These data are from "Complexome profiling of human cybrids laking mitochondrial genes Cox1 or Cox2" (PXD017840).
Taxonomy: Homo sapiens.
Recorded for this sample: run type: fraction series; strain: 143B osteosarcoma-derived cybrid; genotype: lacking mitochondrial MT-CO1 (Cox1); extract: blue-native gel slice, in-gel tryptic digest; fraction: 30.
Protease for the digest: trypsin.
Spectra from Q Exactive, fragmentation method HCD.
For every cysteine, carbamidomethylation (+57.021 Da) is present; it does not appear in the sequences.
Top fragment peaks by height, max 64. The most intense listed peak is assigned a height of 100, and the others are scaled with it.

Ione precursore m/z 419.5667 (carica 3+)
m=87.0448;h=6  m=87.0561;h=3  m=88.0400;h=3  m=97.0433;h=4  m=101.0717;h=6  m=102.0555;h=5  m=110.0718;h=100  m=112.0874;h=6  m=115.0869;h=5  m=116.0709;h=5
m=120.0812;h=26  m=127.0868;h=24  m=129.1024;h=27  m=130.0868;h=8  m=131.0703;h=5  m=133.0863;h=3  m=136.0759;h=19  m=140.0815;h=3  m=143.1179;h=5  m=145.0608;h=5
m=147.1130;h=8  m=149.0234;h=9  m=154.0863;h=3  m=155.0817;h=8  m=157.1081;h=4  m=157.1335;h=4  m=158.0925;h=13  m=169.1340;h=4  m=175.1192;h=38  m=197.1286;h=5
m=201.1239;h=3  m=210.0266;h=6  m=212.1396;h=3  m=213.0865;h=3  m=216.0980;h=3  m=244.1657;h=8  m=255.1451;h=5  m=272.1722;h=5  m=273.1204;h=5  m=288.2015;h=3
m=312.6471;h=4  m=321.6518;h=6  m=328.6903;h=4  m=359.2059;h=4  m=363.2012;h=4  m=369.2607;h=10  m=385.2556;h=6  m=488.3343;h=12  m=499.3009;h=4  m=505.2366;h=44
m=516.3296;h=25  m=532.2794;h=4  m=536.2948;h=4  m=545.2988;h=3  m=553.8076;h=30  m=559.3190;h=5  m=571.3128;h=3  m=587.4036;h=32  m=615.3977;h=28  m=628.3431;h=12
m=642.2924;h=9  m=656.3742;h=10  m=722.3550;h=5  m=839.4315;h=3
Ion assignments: immonium H at 110.0718 | y5 at 505.2366 | y1 at 175.1192 | a5 at 587.4036 | b5 at 615.3977 | immonium F at 120.0812 | b4 at 516.3296 | y1-17 at 158.0925 | a4 at 488.3343 | b3 at 369.2607 | y6 at 642.2924 | y6^2+ at 321.6518 | immonium R-17 at 112.0874 | y2-17 at 273.1204 | SG internal at 145.0608 | b4-17 at 499.3009 | y6-18^2+ at 312.6471 | y1-18 at 157.1081 | immonium D at 88.0400 | SGA internal at 216.0980
Assignment: RVLFVHSGADR
ID confidence: 99%
PTMs: none
Mass error: -0.2 ppm
Cleavages seen: 5 of 10
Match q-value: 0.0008
Protein's organism: Homo sapiens
Observed mass: 1255.678 Da